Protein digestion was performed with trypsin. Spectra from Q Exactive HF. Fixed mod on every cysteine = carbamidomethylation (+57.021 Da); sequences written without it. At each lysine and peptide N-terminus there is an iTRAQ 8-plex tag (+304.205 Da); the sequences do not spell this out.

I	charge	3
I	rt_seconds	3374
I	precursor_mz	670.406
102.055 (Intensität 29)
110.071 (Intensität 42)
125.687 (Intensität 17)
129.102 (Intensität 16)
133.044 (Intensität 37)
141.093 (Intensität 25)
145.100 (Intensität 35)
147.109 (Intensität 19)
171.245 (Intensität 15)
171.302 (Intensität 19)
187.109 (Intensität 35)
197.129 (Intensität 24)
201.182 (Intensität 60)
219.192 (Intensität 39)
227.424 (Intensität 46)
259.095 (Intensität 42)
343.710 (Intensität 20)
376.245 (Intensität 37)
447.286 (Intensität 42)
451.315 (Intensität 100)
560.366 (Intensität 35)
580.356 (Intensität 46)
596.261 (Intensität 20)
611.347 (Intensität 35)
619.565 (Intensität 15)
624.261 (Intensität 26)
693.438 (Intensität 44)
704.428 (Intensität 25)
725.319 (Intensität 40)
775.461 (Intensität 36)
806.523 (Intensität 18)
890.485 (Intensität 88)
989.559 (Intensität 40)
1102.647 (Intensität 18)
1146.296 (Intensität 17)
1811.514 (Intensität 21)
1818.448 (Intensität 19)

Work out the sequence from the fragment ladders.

From precursor m/z 670.406 and charge 3+, the neutral mass comes to 2008.196 Da.

y series read C-terminus first; origin at water plus a proton (19.018):
y1 451.315: +432.297 = K(+304.21)
y2 580.356: +129.041 = E
y3 693.438: +113.082 = L/I
y4 806.523: +113.085 = L/I
Intact peptide (MH+) less the final y ion: 1202.68 = a stretch that the mass alone does not identify

The b series goes from the N-terminus, and its starting value is a proton (1.007):
b1 376.245: +375.238 = A with the terminal +304.21
b2 447.286: +71.041 = A
b3 560.366: +113.080 = L/I
b5 704.428: +144.062 = possibly G + S (order not shown)
b6 775.461: +71.033 = A
b7 890.485: +115.024 = a gap consistent with D
b8 989.559: +99.074 = V
b9 1102.647: +113.088 = L/I

Given the precursor mass, the b ion at 1102.647 and the y ion at 806.523 break bonds that are 101.04 apart: T

Result: AAL<gap 144.062>A<gap 115.024>VLTLLEK, incomplete where a mass is shown. Each L may be isoleucine.

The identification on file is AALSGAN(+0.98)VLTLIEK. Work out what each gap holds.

SG accounts for the 144.062 gap (calc. 144.053).
N(+0.98) accounts for the 115.024 gap (calc. 115.027).
Its calculated mass is 2008.203 Da, and the precursor gives 2008.196.

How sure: confident, 99%
Fragment matches: [(102.055, "Imm-E"), (376.245, "b1"), (447.286, "b2"), (451.315, "y1"), (560.366, "b3"), (580.356, "y2"), (693.438, "y3"), (704.428, "b5"), (775.461, "b6"), (806.523, "y4"), (890.485, "b7"), (989.559, "b8"), (1102.647, "b9")]